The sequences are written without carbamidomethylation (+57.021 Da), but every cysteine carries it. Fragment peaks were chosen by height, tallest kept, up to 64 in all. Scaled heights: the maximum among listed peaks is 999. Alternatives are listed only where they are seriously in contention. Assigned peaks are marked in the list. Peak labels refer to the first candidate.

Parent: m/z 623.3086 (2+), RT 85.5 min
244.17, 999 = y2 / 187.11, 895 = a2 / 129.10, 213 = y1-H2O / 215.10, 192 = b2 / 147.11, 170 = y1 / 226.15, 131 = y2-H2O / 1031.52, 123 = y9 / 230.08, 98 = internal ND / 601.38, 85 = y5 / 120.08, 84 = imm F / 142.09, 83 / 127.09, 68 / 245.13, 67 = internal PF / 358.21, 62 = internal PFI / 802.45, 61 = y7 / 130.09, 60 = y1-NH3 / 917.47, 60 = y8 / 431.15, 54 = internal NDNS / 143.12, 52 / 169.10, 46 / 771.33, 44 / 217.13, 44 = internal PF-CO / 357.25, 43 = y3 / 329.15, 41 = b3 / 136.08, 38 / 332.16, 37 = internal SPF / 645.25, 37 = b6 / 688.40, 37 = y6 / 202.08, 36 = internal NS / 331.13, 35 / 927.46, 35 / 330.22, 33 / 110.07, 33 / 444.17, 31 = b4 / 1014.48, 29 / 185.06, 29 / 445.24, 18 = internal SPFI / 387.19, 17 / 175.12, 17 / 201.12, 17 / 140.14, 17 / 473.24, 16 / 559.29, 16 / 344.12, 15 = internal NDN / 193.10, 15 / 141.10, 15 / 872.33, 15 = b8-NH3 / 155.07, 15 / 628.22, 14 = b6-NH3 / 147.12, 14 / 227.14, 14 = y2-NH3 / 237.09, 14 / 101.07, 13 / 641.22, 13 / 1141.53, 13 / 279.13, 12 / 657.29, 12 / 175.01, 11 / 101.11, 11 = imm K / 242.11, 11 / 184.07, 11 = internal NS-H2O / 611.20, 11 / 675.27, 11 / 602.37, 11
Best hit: DVNDNSPFIPK (high, 99%)
Modified residues: none
Elemental formula: C55H84N14O19
Intensity explained: 82%
Bonds covered: 8 of 10
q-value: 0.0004
From protein: Desmocollin-2 (DSC2, Q02487)
Organism: Homo sapiens

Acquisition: The biological material was derived from Homo sapiens. The sample: material: skin stratum corneum (tape strip); clinical group: actinic keratosis lesion. Enzyme used for proteolysis: trypsin. Fragmentation was carried out by HCD, with Q Exactive as the instrument.